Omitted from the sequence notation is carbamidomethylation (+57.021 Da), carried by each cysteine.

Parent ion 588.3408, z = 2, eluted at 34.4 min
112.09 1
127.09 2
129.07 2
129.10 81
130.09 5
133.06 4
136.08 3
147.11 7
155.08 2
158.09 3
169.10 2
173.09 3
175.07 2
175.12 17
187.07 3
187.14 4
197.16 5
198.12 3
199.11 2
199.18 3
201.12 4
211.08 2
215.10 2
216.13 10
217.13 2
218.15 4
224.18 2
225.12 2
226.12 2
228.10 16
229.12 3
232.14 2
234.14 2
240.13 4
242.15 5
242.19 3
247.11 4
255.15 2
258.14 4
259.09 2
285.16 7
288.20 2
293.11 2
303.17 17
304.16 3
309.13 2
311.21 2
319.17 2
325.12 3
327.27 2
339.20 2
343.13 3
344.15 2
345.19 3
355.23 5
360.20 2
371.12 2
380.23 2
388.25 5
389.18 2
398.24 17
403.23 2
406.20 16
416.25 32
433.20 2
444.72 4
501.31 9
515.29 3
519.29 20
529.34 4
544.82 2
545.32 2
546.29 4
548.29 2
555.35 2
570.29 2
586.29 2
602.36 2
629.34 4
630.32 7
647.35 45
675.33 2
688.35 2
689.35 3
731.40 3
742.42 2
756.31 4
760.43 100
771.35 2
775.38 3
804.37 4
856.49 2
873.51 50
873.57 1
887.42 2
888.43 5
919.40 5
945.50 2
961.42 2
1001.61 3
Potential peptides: {"SSKIIQISSGR": "99%"}
Modifications: none | Calculated monoisotopic mass: 1174.6670 Da | Precursor error: +0.1 ppm | Matched intensity: 59% | Organism: Homo sapiens | Measured neutral mass: 1174.667 Da
Annotated peaks: immonium R-NH3 at 112.09; y1-NH3 at 158.09; b2 at 175.07; y1 at 175.12; SK-H2O internal at 198.12; IS internal at 201.12; SK internal at 216.13; y2 at 232.14; IQ internal at 242.15; KI internal at 242.19; b3-H2O at 285.16; b3 at 303.17; y3 at 319.17; IIQ internal at 355.23; a4 at 388.25; y4-NH3 at 389.18; b4-H2O at 398.24; y4 at 406.20; b4 at 416.25; y9++ at 501.31; y5 at 519.29; b5 at 529.34; y10++ at 544.82; y6-H2O at 629.34; y6-NH3 at 630.32; y6 at 647.35; y7-H2O at 742.42; y7 at 760.43; y8-NH3 at 856.49; y8 at 873.51; y9 at 1001.61

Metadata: Species sampled: Homo sapiens. Sample conditions: clinical group: histologically normal; time: adult; material: gallbladder; extract: basic reversed-phase peptide fractionation; method: basic reversed-phase fractionation, LTQ Orbitrap Elite; fraction: 09. The proteins had been digested by trypsin. MS2 fragmentation method: HCD.